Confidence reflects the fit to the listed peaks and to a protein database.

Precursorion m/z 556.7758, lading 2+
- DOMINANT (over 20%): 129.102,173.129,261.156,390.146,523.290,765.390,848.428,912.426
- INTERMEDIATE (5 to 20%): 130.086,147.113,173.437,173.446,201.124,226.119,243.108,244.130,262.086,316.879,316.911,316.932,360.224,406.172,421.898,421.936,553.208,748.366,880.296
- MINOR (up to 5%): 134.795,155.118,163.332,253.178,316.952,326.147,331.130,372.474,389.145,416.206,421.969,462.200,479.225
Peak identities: 129.102 -> y1-H2O+, 130.086 -> y1-NH3+, 147.113 -> y1+, 173.129 -> a2+, 201.124 -> b2+, 243.108 -> internal NQ, 244.130 -> y2-NH3+, 261.156 -> y2+, 262.086 -> internal M[Oxidation]N, 360.224 -> y3+, 390.146 -> internal M[Oxidation]NQ, 406.172 -> internal NQY, 462.200 -> b4+, 523.290 -> y4+, 553.208 -> internal M[Oxidation]NQY, 748.366 -> y6-NH3+, 765.390 -> y6+, 848.428 -> y7-CH4SO+, 912.426 -> y7+
Top hit: SLM[Oxidation]NQYVNK (prob. 99%)
Modifications: oxidation on M3; Formula: C47H77N13O16S; Calculated monoisotopic mass: 1111.5332 Da; Precursor mass error: +3.5 ppm; Bonds covered: 7 of 8; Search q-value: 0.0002; Protein match: Ras-related protein Rab-7a (RAB7A, P51149); Position in protein: 23-31; Taxon: Homo sapiens; Observed mass: 1111.537 Da; Order not fixed by the main ion series: S1-L2

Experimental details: Organism: Homo sapiens. The analysis was done without digesting the sample with a protease. MS/MS acquired on Orbitrap Fusion.